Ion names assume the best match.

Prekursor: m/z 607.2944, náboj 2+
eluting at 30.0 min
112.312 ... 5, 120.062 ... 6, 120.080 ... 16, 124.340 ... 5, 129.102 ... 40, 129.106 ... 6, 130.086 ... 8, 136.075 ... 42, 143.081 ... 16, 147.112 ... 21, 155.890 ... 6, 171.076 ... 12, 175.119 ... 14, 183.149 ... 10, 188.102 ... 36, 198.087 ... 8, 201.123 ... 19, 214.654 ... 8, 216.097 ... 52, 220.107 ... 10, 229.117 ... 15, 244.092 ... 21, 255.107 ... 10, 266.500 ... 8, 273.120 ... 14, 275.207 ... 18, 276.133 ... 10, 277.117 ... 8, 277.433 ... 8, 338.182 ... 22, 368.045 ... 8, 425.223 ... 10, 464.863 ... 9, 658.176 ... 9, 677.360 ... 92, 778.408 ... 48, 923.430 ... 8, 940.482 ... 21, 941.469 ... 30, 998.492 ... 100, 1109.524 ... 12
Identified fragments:
175.119 → y1
338.182 → y2
677.360 → y5
778.408 → y6
941.469 → y7
998.492 → y8
216.097 → b2
273.120 → b3
198.087 → b2-H2O
255.107 → b3-H2O
188.102 → a2
136.075 → immonium Y
Interpretation: NTGYTPIEYR
Certainty: almost certain
Close rivals: nothing close
Modifications: none; Elemental formula: C54H80N14O18; Calculated monoisotopic mass: 1212.5775 Da; Precursor mass error: -2.7 ppm; Matched intensity: 57%; Bonds covered: 6 of 9; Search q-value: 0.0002; Protein match: Transcriptional regulator, AraC family (Fjoh_0169, A5FNK5); Protein positions: 285-294; Taxon: Flavobacterium johnsoniae; Precursor neutral mass: 1212.574 Da

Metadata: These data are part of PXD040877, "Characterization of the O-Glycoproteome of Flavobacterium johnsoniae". The sample is from Flavobacterium johnsoniae UW101. The sample: strain: UW101; extract: SDS-PAGE gel bands, trypsin digest. Proteolysis was carried out with trypsin. Note that the instrument was Orbitrap Fusion Lumos.